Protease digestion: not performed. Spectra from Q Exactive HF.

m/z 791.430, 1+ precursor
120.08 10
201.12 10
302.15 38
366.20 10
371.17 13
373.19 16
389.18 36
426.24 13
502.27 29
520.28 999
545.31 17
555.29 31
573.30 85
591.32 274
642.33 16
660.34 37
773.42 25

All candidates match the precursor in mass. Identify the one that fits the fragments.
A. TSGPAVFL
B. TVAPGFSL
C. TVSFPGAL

Pick B, TVAPGFSL.

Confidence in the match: 0.99
Fragment annotation:
  520.28 y(5)
  591.32 y(6)
  573.30 b(6)
  302.15 internal PGF
  660.34 b(7)
  389.18 internal PGFS
  555.29 b(6)-H2O
  502.27 y(5)-H2O
  773.42 precursor-H2O
  545.31 a(6)
  642.33 b(7)-H2O
  373.19 internal APGF
  426.24 b(5)
  120.08 imm. F
  201.12 b(2)
  366.20 y(3)